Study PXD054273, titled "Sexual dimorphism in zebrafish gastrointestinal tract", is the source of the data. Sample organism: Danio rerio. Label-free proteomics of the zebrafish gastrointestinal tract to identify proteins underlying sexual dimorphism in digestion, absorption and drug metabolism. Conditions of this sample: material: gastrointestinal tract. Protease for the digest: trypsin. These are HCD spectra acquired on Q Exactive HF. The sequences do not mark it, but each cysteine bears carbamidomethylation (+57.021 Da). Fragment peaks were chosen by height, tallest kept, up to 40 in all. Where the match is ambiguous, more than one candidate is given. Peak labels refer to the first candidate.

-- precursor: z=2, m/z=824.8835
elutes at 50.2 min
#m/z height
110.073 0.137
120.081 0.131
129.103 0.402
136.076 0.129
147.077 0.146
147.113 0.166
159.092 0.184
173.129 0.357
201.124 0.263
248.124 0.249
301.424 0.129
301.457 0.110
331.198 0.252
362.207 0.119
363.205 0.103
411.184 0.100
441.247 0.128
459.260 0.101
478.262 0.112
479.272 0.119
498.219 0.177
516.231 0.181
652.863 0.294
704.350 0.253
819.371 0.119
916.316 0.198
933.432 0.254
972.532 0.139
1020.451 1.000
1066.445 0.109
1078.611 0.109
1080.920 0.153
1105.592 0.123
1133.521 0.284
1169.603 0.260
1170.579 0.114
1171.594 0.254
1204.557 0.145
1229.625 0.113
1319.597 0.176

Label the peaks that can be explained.
y6: 704.350
y7 +D: 819.371
y9 +SN: 1020.451
y10 +I: 1133.521
y11 +A: 1204.557
y12 +D: 1319.597
b2 +SL: 201.124
b5 +EDA: 516.231
b5-H2O: 498.219
a2: 173.129
Imm-H: 110.073
Imm-F: 120.081

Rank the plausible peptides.
SLEDAISNDTSGHFR, probability 99%

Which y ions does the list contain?
y6, y7, y9, y10, y11 and y12.

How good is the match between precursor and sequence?
Theoretical m/z = 824.8817, thus error = +2.2 ppm.

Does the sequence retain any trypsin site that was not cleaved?
Missed cleavages: none.

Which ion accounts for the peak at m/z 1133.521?
The peak at m/z 1133.521 belongs to y10, i.e. the last 10 residues (ISNDTSGHFR), charge 1+.